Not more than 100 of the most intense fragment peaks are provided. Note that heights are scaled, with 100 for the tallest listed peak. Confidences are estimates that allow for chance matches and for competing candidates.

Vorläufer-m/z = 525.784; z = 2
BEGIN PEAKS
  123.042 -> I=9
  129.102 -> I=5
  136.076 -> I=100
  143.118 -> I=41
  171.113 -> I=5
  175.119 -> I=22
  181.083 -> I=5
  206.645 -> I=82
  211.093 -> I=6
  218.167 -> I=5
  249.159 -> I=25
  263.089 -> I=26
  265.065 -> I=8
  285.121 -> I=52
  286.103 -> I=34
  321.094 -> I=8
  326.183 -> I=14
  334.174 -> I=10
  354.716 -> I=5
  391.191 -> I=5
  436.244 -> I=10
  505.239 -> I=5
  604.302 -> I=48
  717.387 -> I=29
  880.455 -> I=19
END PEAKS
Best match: GIYIVNTDR 99%
Modified residues: none
Share of listed intensity explained: 49%
Cleavages seen: 6 of 8
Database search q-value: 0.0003
What each peak is: 136.076 -> immonium Y | 143.118 -> a2 | 171.113 -> b2 | 175.119 -> y1 | 334.174 -> b3 | 391.191 -> y3 | 505.239 -> y4 | 604.302 -> y5 | 717.387 -> y6 | 880.455 -> y7

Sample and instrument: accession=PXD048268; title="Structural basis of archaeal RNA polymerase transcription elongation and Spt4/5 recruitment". organism=Pyrococcus furiosus. Recorded for this sample: strain: HisOnly; material: His-tag affinity eluate from cell lysate; genotype: plasmid expressing 6xHis-tag only; treatment: pulldown bait: His-tag only (control); time: 12 hours growth; medium: half-strength SME with yeast extract, peptone, pyruvate; setting: 95 °C, anaerobic. The enzyme used for digestion was trypsin. MS used: Q Exactive HF.